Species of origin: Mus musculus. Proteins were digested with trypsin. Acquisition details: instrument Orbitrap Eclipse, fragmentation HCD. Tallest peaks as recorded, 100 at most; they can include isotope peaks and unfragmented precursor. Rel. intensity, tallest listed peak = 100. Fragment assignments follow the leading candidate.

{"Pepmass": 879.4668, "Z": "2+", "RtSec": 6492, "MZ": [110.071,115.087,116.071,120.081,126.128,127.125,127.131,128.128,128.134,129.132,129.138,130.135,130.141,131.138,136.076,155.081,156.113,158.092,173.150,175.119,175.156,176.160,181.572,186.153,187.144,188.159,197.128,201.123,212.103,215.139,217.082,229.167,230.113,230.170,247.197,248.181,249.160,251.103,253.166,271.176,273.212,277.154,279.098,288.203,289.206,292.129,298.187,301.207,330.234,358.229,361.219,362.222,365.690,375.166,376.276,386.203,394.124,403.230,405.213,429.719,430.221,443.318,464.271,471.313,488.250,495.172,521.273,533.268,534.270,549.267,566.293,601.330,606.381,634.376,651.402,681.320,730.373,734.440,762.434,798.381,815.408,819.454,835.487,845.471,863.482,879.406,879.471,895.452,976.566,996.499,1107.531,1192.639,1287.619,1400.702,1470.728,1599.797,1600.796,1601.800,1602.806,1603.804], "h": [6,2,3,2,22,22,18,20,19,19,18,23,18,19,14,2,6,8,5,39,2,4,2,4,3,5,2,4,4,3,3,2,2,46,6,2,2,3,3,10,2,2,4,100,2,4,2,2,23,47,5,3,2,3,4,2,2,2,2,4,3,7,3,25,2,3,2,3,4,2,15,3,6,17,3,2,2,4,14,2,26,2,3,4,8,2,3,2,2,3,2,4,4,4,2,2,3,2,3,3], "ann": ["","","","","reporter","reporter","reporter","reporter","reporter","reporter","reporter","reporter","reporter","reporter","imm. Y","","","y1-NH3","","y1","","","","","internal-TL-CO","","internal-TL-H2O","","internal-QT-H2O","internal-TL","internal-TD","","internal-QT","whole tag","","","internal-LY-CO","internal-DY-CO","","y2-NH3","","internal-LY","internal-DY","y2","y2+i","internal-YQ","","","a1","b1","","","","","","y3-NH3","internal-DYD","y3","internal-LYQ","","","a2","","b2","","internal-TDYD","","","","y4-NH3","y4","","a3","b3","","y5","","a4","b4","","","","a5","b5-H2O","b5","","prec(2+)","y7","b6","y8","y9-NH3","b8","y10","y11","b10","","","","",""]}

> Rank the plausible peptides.
1) (+229.16)-QLYQTLTDYDIR, probability 99%

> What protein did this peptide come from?
Casein kinase II subunit alpha (Csnk2a1, Q60737), residues 123 to 134.